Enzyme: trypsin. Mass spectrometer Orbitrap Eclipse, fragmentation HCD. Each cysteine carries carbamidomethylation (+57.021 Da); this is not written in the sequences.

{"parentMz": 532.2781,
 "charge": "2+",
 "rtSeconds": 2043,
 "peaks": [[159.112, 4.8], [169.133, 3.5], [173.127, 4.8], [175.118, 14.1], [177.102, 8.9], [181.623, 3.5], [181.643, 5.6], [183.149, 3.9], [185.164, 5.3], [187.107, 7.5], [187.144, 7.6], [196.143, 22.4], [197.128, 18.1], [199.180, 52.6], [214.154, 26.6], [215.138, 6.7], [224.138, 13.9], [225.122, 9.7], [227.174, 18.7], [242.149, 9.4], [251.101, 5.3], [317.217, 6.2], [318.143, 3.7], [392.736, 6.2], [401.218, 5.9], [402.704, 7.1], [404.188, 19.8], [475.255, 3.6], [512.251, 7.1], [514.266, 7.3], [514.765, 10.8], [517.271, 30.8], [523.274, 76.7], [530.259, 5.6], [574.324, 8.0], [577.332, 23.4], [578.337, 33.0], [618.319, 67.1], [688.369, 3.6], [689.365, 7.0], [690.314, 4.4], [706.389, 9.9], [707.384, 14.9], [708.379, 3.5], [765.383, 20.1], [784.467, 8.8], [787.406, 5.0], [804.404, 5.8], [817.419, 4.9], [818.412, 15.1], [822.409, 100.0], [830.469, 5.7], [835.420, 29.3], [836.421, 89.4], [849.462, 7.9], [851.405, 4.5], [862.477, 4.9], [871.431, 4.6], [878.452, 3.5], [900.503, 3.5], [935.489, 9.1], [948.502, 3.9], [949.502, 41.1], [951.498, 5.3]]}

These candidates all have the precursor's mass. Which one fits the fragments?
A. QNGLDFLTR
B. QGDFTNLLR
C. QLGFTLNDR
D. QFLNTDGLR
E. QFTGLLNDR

Answer: C
Matches among the b and y ions: 2 for A, 2 for B, 8 for C, 2 for D and 4 for E.

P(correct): 0.99
Marked peaks: 175.118 -> y1+, 187.144 -> TL-CO internal, 197.128 -> TL-H2O internal, 214.154 -> a2+, 215.138 -> TL internal, 224.138 -> b2-H2O+, 225.122 -> b2-NH3+, 242.149 -> b2+, 402.704 -> y7-H2O++, 404.188 -> y3+, 517.271 -> y4+, 523.274 -> parent-H2O++, 530.259 -> b5-NH3+, 618.319 -> y5+, 765.383 -> y6+, 804.404 -> y7-H2O+, 822.409 -> y7+, 871.431 -> b8-H2O+, 935.489 -> y8+